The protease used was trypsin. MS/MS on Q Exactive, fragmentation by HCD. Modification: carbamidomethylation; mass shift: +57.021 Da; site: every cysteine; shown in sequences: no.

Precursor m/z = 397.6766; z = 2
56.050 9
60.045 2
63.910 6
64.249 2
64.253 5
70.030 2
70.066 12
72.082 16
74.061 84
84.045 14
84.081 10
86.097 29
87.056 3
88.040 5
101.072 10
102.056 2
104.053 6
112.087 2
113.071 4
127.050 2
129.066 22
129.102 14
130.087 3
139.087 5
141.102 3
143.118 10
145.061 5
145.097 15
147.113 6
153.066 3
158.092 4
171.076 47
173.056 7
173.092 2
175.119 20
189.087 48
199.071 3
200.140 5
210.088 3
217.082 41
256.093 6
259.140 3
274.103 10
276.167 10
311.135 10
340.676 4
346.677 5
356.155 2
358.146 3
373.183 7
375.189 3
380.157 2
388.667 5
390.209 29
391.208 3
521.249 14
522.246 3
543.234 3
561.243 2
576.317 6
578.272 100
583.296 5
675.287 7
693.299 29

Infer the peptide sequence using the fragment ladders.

Precursor m/z = 397.6766, charge = 2+, neutral mass = 793.339 Da.

y series, read from the C-terminus, beginning at water plus a proton (19.018):
y1 175.119: +156.101 = R
y2 276.167: +101.048 = T
y3 390.209: +114.042 = N
y4 521.249: +131.040 = M
y5 578.272: +57.023 = G
y6 693.299: +115.027 = D
From the end of the y ladder to the whole peptide (MH+): 101.05 = T

From a start of one proton (1.007), the b ions read from the N-terminal end:
b2 217.082: +216.075 = a gap that may be D + T, or E + S (this step gives no order)
b3 274.103: +57.021 = G

The spectrum is assigned to TDGMNTR, calculated mass 793.339 Da.

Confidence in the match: 99%
Explained peaks: 74.061: a1; 87.056: imm. N; 88.040: imm. D; 104.053: imm. M; 112.087: imm. R-NH3; 145.061: int. DG-CO; 158.092: y1-NH3; 173.056: int. DG; 175.119: y1; 189.087: a2; 199.071: b2-H2O; 217.082: b2; 256.093: b3-H2O; 259.140: y2-NH3; 274.103: b3; 276.167: y2; 373.183: y3-NH3; 390.209: y3; 521.249: y4; 561.243: y5-NH3; 578.272: y5; 675.287: y6-H2O; 693.299: y6